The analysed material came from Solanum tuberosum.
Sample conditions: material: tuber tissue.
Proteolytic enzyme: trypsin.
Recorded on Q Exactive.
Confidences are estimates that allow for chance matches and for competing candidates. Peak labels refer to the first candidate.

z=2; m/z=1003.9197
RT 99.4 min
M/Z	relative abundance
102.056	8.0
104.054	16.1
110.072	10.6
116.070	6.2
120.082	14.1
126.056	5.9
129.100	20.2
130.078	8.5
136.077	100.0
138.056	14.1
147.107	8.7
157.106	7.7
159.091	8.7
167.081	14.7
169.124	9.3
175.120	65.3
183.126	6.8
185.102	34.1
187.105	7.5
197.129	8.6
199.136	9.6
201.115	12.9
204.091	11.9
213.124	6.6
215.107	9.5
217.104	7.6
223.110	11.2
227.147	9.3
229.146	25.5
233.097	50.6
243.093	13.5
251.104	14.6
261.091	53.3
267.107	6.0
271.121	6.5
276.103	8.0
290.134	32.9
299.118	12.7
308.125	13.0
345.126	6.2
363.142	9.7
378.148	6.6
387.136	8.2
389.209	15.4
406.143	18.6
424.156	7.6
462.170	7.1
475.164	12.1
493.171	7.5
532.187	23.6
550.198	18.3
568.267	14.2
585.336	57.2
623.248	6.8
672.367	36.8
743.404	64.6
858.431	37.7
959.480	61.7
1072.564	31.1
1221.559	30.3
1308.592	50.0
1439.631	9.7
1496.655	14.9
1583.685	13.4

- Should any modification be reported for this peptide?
  Yes. Modification(s): methylthio (MMTS) blocking on C8.

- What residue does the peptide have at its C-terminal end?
  Arginine (R).

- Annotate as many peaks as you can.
  175.120: y1, 585.336: y5, 672.367: y6, 743.404: y7, 858.431: y8, 959.480: y9, 1072.564: y10, 1221.559: y11, 1308.592: y12, 1439.631: y13, 1496.655: y14, 1583.685: y15, 261.091: b2, 424.156: b3, 406.143: b3-H2O, 493.171: b4-H2O, 550.198: b5-H2O, 102.056: a1, 233.097: a2, 197.129: int. PV, 251.104: int. YS, 276.103: int. SGM, 308.125: int. YSG, 104.054: imm M, 136.077: imm Y

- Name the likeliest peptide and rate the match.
  EMYSGMSC[Methylthio]LTDASPVVDR (99%)